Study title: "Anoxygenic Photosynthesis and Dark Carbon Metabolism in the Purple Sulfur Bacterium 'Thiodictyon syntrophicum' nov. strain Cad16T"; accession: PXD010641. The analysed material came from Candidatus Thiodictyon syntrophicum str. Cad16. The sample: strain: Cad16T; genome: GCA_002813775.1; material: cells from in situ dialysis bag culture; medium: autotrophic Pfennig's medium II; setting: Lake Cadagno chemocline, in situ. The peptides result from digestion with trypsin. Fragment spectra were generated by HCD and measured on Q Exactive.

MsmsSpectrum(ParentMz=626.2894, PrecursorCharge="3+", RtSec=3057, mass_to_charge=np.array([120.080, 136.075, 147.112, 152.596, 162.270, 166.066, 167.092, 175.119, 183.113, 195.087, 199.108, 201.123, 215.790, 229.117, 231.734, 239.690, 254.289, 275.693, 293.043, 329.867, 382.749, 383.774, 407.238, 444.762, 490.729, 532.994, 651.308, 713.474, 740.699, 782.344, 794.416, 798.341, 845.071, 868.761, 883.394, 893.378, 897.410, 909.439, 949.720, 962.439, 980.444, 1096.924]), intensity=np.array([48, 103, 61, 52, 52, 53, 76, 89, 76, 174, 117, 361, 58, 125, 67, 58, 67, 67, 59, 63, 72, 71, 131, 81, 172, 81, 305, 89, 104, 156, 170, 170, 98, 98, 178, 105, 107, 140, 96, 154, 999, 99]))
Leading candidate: GHIVEDM[+15.9949]VPTWEYER
Certainty: 0.99
Not ruled out: none close
Mods: oxidation on M7
Theoretical neutral mass: 1875.8461 Da
Share of listed intensity explained: 62%
Backbone bonds with an ion: 8 of 14
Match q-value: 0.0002
Protein: Ni/Fe hydrogenase subunit alpha (THSYN_09530, A0A2K8U6F4)
Observed mass: 1875.846 Da
Residues the ladder does not order: G1-H2, I3-V4, E5-D6, W11-E14
Peak identities: 136.08 imm. Y, 167.09 a2, 175.12 y1, 195.09 b2, 199.11 int PT, 201.12 int VE-28, 229.12 int VE, 407.24 b4, 490.73 y7(2+), 651.31 b6, 782.34 y5, 798.34 b7, 883.39 y6, 897.41 b8, 962.44 y7-18, 980.44 y7